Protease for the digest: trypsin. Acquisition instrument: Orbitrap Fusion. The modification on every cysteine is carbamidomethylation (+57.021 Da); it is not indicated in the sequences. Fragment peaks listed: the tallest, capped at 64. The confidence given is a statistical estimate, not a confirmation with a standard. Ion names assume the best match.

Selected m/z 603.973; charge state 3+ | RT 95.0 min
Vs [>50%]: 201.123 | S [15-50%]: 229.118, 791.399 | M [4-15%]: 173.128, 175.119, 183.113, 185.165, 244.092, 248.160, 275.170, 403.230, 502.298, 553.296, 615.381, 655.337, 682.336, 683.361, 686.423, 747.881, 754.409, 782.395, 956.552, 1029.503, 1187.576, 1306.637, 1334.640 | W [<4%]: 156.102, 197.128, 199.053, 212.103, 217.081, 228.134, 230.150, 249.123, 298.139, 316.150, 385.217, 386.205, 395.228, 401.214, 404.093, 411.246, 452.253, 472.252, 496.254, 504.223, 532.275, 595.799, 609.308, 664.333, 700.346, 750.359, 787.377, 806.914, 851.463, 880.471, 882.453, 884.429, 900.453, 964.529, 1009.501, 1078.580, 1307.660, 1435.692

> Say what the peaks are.
internal-PV 197.13, a2 201.12, internal-SE 217.08, b2 229.12, y2-H2O 230.15, y2 248.16, internal-FT 249.12, b3-H2O 298.14, b3 316.15, y3 395.23, y4 452.25, internal-SEMR 504.22, y5 553.30, y6-H2O 664.33, y6 682.34, y12 2+ 683.36, y13 2+ 747.88, y14-H2O 2+ 782.40, y14 2+ 791.40, y8 882.45, y10 1078.58

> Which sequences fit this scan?
DLSEMRPVSIETGFTK
Assignment confidence: almost certain
Looks chimeric with: AAVQEGVVVGGGVALVQAGK/3 at m/z 603.68, with y3 275.17, y4 403.23, y5 502.30, y6 615.38, b7 655.34, y7 686.42, b8 754.41, y11 956.55